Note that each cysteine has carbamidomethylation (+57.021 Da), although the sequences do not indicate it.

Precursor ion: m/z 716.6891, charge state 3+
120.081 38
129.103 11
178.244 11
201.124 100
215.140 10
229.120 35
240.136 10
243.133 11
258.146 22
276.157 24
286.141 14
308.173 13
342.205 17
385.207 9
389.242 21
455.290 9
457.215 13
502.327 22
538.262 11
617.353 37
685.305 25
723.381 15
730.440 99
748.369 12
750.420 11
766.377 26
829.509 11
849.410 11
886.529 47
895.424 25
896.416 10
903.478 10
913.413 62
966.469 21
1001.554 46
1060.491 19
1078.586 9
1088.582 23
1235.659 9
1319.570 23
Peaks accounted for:
276.157: y(2)+ +EK
389.242: y(3)+ +I
502.327: y(4)+ +L
617.353: y(5)+ +D
730.440: y(6)+ +L
829.509: y(7)+ +V
886.529: y(8)+ +G
1001.554: y(9)+ +D
1088.582: y(10)+ +S
1235.659: y(11)+ +F
229.120: b(2)+ +DL
286.141: b(3)+ +G
766.377: b(7)+
913.413: b(8)+ +M[Oxidation]
457.215: b(8)++
1060.491: b(9)+ +F
1319.570: b(12)+ +SDG
129.103: y(1)-H2O+
748.369: b(7)-H2O+
849.410: b(8)-CH4SO+
201.124: a(2)+
258.146: a(3)+
215.140: internal-IE-CO
243.133: internal-IE
308.173: internal-GIH
342.205: internal-LDL
385.207: internal-DGVL
455.290: internal-LDLI
120.081: imm(F)
Call: DLGIHTEM[Oxidation]FSDGVLDLIEK (confidence 99%)
Modified residues: oxidation on M8
Error: -0.1 ppm
Backbone bonds with an ion: 13 of 18
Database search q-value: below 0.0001
Protein: Acetyl-CoA hydrolase (acer-1, Q18599)
Position in protein: 266-284
Precursor neutral mass: 2147.045 Da

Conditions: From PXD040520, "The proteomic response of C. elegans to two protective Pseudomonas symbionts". The sample comes from Caenorhabditis elegans. Sample conditions: material: whole body; genotype: wild type; treatment: Pseudomonas lurida MYb11; time: 12 h post L4 (young adult); medium: peptone-free medium plates. Proteins were digested with trypsin. Which instrument and fragmentation? Orbitrap Fusion Lumos and HCD.